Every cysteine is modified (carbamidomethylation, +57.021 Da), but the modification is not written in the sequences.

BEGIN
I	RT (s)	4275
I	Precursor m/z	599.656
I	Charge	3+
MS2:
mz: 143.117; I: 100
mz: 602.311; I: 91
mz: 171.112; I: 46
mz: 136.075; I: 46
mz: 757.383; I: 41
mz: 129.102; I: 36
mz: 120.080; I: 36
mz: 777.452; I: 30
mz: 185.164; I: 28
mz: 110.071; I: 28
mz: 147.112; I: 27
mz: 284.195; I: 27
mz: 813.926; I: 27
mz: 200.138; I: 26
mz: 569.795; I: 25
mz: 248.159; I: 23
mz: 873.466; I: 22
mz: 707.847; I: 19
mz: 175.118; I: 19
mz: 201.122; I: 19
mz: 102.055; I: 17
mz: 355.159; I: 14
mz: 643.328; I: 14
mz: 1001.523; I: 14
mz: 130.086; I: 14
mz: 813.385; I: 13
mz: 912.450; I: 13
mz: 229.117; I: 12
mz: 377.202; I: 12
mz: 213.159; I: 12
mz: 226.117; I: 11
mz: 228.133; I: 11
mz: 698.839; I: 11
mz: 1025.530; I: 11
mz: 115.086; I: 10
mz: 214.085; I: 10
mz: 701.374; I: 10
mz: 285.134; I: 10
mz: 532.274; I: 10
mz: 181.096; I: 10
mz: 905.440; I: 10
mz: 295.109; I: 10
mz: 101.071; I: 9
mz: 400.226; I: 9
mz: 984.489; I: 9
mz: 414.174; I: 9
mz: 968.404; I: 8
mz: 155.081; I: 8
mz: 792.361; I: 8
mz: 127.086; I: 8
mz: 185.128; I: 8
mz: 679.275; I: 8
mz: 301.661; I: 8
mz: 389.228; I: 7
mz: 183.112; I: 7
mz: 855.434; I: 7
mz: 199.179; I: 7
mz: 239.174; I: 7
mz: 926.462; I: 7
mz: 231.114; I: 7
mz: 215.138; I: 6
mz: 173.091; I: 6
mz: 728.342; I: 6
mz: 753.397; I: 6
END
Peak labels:
- immonium Q, 101.071
- immonium E, 102.055
- immonium H, 110.071
- immonium F, 120.080
- y1-H2O, 129.102
- y1-NH3, 130.086
- a2, 143.117
- y1, 147.112
- internal TA-H2O, 155.081
- b2, 171.112
- internal TA, 173.091
- internal LV-CO, 185.164
- internal VE-CO, 201.122
- internal LV, 213.159
- internal PQ, 226.117
- internal VE, 229.117
- y2, 248.159
- b3, 284.195
- internal FH, 285.134
- y5++, 301.661
- internal PQE, 355.159
- y3, 377.202
- internal EFH, 414.174
- y10++, 569.795
- y5, 602.311
- y11++, 643.328
- y12-H2O++, 698.839
- y6, 701.374
- y12++, 707.847
- y13++, 757.383
- y14++, 813.926
- y8, 873.466
- y9-NH3, 984.489
- y9, 1001.523
- b9, 1025.530
Putative peptide: GLLVEFHQTAVPQETK (confidence 99%)
Modifications: none | Share of listed intensity explained: 71% | Bond coverage: 13 of 15 | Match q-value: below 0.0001 | Source protein: Thioredoxin reductase (AXG93_4773s1310, A0A176WIW9)

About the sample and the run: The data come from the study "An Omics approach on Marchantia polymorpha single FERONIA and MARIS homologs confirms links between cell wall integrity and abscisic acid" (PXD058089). Sample source (organism): Marchantia polymorpha. The enzyme used for digestion was trypsin. Precursors were fragmented using HCD; instrument: Q Exactive Plus.